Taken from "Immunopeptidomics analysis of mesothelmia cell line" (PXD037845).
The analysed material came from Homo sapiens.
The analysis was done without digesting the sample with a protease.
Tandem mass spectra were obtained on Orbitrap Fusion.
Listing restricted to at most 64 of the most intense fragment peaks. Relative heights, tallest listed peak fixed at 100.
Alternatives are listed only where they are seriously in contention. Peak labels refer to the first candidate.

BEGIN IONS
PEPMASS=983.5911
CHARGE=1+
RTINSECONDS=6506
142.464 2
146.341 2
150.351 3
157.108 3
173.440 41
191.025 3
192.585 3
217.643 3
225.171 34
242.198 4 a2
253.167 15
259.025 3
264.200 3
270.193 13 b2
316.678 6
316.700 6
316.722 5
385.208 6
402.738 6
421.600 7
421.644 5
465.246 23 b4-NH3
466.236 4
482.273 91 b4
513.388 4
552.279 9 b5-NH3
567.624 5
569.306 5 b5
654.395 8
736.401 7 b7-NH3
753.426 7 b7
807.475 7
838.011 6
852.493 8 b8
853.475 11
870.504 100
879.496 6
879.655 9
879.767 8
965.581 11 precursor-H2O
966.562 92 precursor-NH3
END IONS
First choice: RIPDSIAVI
Assignment confidence: near certain
Mods: none | Monoisotopic mass: 982.5811 Da | Precursor error: +2.7 ppm | Backbone bonds with an ion: 5 of 8 | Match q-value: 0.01 | Observed mass: 982.584 Da | Order not shown by the fragments: R1-I2, P3-D4, I6-A7